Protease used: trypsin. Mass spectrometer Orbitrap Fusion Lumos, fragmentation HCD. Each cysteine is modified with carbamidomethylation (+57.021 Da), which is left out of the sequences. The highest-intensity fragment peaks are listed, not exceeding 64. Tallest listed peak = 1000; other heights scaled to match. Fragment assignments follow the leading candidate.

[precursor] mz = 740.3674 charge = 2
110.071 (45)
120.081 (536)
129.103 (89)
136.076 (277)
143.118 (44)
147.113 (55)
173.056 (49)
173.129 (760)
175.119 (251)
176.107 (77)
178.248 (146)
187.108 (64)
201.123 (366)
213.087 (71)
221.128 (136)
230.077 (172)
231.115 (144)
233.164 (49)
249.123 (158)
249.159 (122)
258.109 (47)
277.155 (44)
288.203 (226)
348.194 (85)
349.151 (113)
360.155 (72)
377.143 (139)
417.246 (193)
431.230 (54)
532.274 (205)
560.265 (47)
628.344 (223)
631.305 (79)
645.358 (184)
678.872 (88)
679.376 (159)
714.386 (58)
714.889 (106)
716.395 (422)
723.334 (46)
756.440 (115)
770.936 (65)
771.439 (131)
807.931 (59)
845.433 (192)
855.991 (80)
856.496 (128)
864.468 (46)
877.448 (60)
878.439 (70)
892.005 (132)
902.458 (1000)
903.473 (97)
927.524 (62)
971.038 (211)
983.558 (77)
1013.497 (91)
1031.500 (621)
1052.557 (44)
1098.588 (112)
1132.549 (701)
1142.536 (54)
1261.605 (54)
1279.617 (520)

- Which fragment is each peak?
  175.119 → y1
288.203 → y2
417.246 → y3
532.274 → y4
645.358 → y5
716.395 → y6
845.433 → y7
902.458 → y8
1031.500 → y9
1132.549 → y10
1279.617 → y11
201.123 → b2
348.194 → b3
1013.497 → y9-18
1261.605 → y11-18
631.305 → y11-18^2
431.230 → b4-18
173.129 → a2
221.128 → FT-28 internal
249.123 → FT internal
258.109 → GEA internal
120.081 → imm F

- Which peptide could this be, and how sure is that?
  1. SIFTEGEALDEIR (very high, 99%)

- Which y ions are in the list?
  y1, y2, y3, y4, y5, y6, y7, y8, y9, y10 and y11.